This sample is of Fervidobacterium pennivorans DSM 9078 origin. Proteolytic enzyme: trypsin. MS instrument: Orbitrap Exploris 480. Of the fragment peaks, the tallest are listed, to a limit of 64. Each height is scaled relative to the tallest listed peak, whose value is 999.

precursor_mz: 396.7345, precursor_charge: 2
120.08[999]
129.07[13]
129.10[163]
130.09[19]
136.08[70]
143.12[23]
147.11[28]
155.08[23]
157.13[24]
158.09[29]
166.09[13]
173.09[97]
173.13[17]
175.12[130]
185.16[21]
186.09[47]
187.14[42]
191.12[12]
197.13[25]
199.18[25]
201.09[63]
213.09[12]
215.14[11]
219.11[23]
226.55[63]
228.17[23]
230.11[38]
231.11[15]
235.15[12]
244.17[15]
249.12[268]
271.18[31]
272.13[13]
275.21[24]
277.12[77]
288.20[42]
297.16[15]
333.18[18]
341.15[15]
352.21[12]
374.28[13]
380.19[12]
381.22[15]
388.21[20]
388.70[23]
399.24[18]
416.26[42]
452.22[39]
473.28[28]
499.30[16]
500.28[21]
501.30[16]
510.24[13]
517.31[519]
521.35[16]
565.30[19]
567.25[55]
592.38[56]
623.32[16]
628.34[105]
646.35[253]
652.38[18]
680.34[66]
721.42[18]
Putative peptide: AEAFVKK - 98%
Modified residues: none
Share of listed intensity explained: 48%
Backbone bonds with an ion: 6 of 6
Source protein: Amino acid/amide ABC transporter substrate-binding protein, HAAT family (Ferpe_1498, H9UDH4)
Location: 281-287
Neutral mass: 791.454 Da
Peptide ends: one end was not made by the enzyme
Residues whose order the peaks leave open: none
Marked peaks:
120.08[999] = imm F
129.07[13] = unknown
129.10[163] = y1-H2O
130.09[19] = y1-NH3
136.08[70] = unknown
143.12[23] = unknown
147.11[28] = y1
155.08[23] = unknown
157.13[24] = unknown
158.09[29] = unknown
166.09[13] = unknown
173.09[97] = a2
173.13[17] = unknown
175.12[130] = unknown
185.16[21] = unknown
186.09[47] = unknown
187.14[42] = unknown
191.12[12] = int(AF-CO)
197.13[25] = unknown
199.18[25] = unknown
201.09[63] = b2
213.09[12] = unknown
215.14[11] = unknown
219.11[23] = int(AF)
226.55[63] = unknown
228.17[23] = int(VK)
230.11[38] = unknown
231.11[15] = unknown
235.15[12] = unknown
244.17[15] = unknown
249.12[268] = unknown
271.18[31] = unknown
272.13[13] = b3
275.21[24] = y2
277.12[77] = unknown
288.20[42] = unknown
297.16[15] = unknown
333.18[18] = unknown
341.15[15] = unknown
352.21[12] = y6-H2O^2
374.28[13] = y3
380.19[12] = unknown
381.22[15] = unknown
388.21[20] = unknown
388.70[23] = unknown
399.24[18] = unknown
416.26[42] = unknown
452.22[39] = unknown
473.28[28] = unknown
499.30[16] = unknown
500.28[21] = unknown
501.30[16] = unknown
510.24[13] = unknown
517.31[519] = unknown
521.35[16] = y4
565.30[19] = unknown
567.25[55] = unknown
592.38[56] = y5
623.32[16] = unknown
628.34[105] = b6-H2O
646.35[253] = b6
652.38[18] = unknown
680.34[66] = unknown
721.42[18] = y6